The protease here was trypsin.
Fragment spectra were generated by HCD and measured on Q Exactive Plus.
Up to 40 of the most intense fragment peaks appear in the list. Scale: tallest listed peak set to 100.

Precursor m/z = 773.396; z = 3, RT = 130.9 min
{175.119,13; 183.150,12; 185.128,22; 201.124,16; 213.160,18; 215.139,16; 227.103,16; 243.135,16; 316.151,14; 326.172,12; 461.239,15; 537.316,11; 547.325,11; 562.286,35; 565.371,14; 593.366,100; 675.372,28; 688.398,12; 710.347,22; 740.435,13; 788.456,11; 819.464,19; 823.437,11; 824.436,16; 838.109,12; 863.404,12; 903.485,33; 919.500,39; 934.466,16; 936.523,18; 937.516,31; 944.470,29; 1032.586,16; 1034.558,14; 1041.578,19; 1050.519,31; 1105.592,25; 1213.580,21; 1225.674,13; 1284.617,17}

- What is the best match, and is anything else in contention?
  VR(+10)DLVPESQAYM(ox)DLLTFER(+10)
Chance of being right: 0.99

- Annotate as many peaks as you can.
  185.128	y(1)
213.160	internal-LV
215.139	internal-LT
227.103	internal-PE
326.172	internal-VPE
461.239	y(3)
562.286	y(4)
565.371	a(5)
593.366	b(5)
675.372	y(5)
788.456	y(6)
819.464	b(7)
863.404	y(14)^2
903.485	y(7)
1034.558	b(9)
1050.519	y(8)
1105.592	b(10)
1213.580	y(9)
1284.617	y(10)